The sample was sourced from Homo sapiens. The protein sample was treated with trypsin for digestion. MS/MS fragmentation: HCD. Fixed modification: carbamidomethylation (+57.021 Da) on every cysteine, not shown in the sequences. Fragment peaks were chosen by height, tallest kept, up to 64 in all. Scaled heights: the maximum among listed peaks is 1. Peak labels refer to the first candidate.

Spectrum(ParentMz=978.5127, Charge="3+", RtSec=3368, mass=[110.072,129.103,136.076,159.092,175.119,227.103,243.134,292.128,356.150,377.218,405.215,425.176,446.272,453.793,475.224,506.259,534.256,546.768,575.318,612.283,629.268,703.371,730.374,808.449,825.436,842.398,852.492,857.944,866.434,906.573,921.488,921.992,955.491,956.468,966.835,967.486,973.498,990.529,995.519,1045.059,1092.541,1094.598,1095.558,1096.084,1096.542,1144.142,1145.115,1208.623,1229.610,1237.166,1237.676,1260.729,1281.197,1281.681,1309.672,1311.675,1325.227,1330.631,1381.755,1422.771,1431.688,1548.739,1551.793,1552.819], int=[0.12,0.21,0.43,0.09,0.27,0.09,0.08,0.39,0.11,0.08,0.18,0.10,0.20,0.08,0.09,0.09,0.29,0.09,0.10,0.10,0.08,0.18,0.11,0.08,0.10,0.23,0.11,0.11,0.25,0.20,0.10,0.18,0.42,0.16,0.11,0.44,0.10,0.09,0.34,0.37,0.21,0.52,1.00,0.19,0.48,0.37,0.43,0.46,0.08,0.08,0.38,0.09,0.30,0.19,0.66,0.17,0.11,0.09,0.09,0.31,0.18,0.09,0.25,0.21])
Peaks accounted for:
- 175.119: y1
- 475.224: y4
- 612.283: y5
- 842.398: y7
- 955.491: y8
- 1092.541: y9
- 546.768: y9^2
- 1229.610: y10
- 1330.631: y11
- 1431.688: y12
- 857.944: y15^2
- 921.992: y16^2
- 995.519: y17^2
- 1045.059: y18^2
- 1094.598: y19^2
- 1144.142: y20^2
- 1237.166: y21^2
- 921.488: b17^2
- 356.150: b4-H2O
- 629.268: b6-H2O
- 110.072: imm(H)
- 159.092: imm(W)
Hits:
#1 ATNSSWVVVFKALVTTHHLMVHGNER: 99%
PTMs: none
Mass error: +1.1 ppm
Backbone bonds with an ion: 16 of 25
From protein: Clathrin coat assembly protein AP180 (SNAP91, O60641)
Residues: 67-92